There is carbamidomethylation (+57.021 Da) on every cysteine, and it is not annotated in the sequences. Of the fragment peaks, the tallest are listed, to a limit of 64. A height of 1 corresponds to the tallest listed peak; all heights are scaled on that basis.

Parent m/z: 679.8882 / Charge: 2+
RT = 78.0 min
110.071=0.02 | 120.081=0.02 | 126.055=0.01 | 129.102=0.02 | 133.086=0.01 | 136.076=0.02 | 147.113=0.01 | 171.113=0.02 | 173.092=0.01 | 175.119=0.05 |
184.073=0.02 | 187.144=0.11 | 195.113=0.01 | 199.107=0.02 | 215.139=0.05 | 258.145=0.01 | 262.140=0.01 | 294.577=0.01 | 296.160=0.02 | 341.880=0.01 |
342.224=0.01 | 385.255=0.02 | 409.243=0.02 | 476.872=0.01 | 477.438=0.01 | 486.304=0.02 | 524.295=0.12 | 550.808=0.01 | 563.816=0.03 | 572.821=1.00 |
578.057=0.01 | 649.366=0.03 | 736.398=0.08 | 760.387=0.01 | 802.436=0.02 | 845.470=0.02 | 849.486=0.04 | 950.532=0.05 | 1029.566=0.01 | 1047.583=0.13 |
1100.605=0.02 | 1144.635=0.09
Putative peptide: TLPPTLSYTPLR
ID confidence: firm, 99%
Modified residues: none
Calculated monoisotopic mass: 1357.7606 Da
Error: +1.0 ppm
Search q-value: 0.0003
Taxon: Phaffia rhodozyma
Observed mass: 1357.762 Da
Stretches of unproven order: T1-L2, P10-L11
Matched peaks:
m/z 136.076: Imm-Y
m/z 171.113: int(PT-CO)
m/z 175.119: y1
m/z 187.144: a2
m/z 195.113: int(PP)
m/z 199.107: int(PT)
m/z 215.139: b2
m/z 296.160: int(PPT)
m/z 385.255: y3
m/z 409.243: b4
m/z 486.304: y4
m/z 524.295: y9^2
m/z 563.816: y10-H2O^2
m/z 572.821: y10^2
m/z 649.366: y5
m/z 736.398: y6
m/z 849.486: y7
m/z 950.532: y8
m/z 1029.566: y9-H2O
m/z 1047.583: y9
m/z 1144.635: y10

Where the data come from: Sample organism: Phaffia rhodozyma. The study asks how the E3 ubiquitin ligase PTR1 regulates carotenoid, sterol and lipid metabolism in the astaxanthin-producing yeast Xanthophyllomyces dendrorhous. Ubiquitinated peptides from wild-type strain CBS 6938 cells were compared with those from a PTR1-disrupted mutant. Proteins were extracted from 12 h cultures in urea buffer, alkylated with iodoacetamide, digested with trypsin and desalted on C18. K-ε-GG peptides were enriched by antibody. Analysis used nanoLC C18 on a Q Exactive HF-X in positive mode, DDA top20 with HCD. Experimental condition: strain: CBS 6938; material: cells; time: 12 h culture; extract: K-ε-GG ubiquitin remnant peptide enrichment. The digest was prepared with trypsin. Instrument: Q Exactive HF-X (fragmentation by HCD).